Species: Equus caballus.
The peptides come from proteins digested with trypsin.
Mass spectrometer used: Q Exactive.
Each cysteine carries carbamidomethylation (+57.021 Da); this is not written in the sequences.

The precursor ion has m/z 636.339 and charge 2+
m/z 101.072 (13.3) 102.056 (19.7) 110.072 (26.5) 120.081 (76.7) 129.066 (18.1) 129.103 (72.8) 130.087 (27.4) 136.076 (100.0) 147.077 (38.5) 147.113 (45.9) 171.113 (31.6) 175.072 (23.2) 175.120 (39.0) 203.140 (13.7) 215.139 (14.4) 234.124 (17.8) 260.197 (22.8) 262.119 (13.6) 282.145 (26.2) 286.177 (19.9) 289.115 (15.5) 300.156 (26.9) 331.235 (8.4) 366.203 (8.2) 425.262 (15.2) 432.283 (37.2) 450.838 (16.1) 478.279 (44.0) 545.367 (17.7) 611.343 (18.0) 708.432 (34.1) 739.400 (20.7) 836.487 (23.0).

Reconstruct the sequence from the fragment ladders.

For the precursor at m/z 636.339 in charge state 2+, the neutral mass is 1270.663 Da.

Take water plus a proton (19.018) as the start and read the y series from the C-terminus:
y1 147.113: +128.095 = K
y2 260.197: +113.084 = L/I
y3 331.235: +71.038 = A
y4 432.283: +101.048 = T
y5 545.367: +113.084 = L/I
y6 708.432: +163.065 = Y
y7 836.487: +128.055 = Q
Between the last y ion and the whole peptide (MH+): 435.18 = a gap of unknown composition

b ladder from the N-terminus, baseline proton = 1.007:
b2 175.072: +174.065 = maybe S + S
b3 289.115: +114.043 = N

Between the cleavages of b 289.115 and y 836.487, by the precursor mass: 147.08 = F

From these steps alone: {174.065}NFQYLTALK. I and L are not distinguished.

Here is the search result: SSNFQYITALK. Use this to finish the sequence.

SS accounts for the 174.065 gap (calc. 174.064).
Calculated mass 1270.656 Da; observed 1270.663 Da.

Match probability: 0.99
Assigned peaks: 101.072 imm Q, 120.081 imm F, 129.103 y1-H2O, 130.087 y1-NH3, 136.076 imm Y, 147.077 a2, 147.113 y1, 175.072 b2, 215.139 IT internal, 234.124 NF-CO internal, 260.197 y2, 262.119 NF internal, 286.177 ITA internal, 289.115 b3, 331.235 y3, 432.283 y4, 545.367 y5, 708.432 y6, 836.487 y7